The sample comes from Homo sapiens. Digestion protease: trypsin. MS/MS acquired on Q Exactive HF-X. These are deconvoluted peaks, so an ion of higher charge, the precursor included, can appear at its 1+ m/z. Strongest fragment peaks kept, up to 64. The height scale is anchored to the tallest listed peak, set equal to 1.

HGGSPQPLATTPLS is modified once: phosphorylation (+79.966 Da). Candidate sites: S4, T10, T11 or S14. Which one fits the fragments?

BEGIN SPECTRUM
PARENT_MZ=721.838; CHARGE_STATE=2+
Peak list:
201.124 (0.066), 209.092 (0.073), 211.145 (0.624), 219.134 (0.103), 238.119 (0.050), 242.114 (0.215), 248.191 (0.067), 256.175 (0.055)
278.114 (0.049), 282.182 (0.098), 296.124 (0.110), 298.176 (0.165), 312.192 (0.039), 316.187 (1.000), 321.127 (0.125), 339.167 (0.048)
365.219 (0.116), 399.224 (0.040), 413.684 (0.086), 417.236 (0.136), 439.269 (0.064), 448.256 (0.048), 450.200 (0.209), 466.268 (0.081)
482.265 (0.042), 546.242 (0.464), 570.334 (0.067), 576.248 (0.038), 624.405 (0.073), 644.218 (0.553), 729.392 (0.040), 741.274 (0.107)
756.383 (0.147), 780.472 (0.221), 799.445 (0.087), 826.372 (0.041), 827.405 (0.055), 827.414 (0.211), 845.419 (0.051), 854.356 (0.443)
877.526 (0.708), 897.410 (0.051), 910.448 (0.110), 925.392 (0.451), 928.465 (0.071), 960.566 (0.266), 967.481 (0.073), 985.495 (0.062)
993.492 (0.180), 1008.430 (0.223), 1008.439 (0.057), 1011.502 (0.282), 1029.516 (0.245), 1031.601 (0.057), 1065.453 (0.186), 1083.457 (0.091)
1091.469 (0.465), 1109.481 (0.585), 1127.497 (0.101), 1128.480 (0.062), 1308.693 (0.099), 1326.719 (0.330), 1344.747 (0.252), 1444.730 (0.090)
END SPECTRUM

The assignment to S4 agrees with b6 at 644.218, b8 at 854.356 and b9 at 925.392, while the assignment to T10 does not. Ion evidence (b6 at 644.218, b8 at 854.356 and b9 at 925.392) fits S4, not T11. Checked against y3 at 316.187, b6 at 644.218 and b9 at 925.392: S4 fits, no fit for S14. The peptide is HGGS(ph)PQPLATTPLS; the site is S4.

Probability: 99%
Peak labels: 201.124 [y2-H2O], 211.145 [internal PL], 219.134 [y2], 282.182 [internal PLA], 298.176 [y3-H2O], 312.192 [internal TPL], 316.187 [y3], 321.127 [b4-H3PO4], 399.224 [y4-H2O], 417.236 [y4], 546.242 [b6-H3PO4], 644.218 [b6], 741.274 [b7], 756.383 [b8-H3PO4], 827.414 [b9-H3PO4], 854.356 [b8], 925.392 [b9], 928.465 [b10-H3PO4], 1008.430 [b10-H2O], 1029.516 [b11-H3PO4], 1109.481 [b11-H2O], 1127.497 [b11]